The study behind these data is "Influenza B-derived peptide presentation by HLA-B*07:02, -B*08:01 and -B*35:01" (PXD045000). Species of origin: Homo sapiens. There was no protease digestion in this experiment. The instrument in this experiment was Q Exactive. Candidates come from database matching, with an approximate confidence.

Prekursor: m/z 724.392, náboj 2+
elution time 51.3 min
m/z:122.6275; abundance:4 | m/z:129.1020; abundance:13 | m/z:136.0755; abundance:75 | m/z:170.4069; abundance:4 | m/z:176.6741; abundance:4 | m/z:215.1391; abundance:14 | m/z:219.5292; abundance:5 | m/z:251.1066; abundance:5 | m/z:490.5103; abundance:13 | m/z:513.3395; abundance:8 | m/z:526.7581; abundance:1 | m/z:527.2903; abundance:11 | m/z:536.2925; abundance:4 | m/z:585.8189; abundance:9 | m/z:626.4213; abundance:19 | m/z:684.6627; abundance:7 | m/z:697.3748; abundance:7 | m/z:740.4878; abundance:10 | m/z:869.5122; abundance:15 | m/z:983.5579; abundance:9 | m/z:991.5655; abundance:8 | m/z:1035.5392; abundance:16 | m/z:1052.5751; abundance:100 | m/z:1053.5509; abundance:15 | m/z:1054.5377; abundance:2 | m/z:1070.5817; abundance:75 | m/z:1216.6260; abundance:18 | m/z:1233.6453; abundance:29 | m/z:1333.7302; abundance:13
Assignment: GTIKLLNENSYVP (confidence 99%)
Chemical formula: C65H106N16O21; Calculated mass: 1446.7718 Da; Bonds covered: 6 of 12; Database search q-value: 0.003; Organism: Homo sapiens; Stretches of unproven order: G1-L5, N7-E8, V12-P13
Explained peaks: imm(Y) at 136.0755, y2 at 215.1391, b5 at 513.3395, b10-NH3++ at 527.2903, b6 at 626.4213, b8 at 869.5122, b9 at 983.5579, b10-H2O at 1052.5751, b10-NH3 at 1053.5509, b10 at 1070.5817, b11-NH3 at 1216.6260, b11 at 1233.6453